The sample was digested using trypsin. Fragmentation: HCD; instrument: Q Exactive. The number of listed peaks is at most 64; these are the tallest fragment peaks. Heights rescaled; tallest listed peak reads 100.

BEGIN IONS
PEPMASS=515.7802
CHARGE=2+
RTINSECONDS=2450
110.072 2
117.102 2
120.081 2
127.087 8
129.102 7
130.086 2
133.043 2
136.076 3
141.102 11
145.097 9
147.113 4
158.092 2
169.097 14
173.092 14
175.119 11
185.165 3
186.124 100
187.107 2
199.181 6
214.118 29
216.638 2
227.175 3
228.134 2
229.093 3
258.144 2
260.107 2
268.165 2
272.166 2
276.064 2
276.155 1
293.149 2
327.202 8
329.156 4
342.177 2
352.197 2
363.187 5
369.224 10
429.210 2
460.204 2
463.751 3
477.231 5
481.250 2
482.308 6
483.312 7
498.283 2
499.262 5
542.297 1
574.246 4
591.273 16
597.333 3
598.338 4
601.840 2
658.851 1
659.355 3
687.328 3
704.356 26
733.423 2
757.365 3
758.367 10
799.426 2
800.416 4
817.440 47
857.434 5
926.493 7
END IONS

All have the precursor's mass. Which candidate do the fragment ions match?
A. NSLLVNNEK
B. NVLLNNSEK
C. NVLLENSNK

NVLLNNSEK, choice B.

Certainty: 0.99
Marked peaks: 186.12 a2, 817.44 y7, 214.12 b2, 704.36 y6, 591.27 y5, 327.20 b3, 129.10 y1-H2O, 199.18 int. LL-CO, 477.23 y4, 363.19 y3, 147.11 y1, 574.25 y5-NH3, 800.42 y7-NH3, 229.09 int. NN, 227.18 int. LL, 687.33 y6-NH3, 130.09 y1-NH3, 258.14 y2-H2O, 460.20 y4-NH3, 342.18 int. LNN, 799.43 y7-H2O, 228.13 int. LN, 429.21 int. LNNS, 276.16 y2
Likely co-fragmented peptide: TAVC(+57.02)DIPPR, charge 2, m/z 514.76; its peaks: 173.09 b2, 175.12 y1, 369.22 y3, 482.31 y4, 597.33 y5, 757.37 y6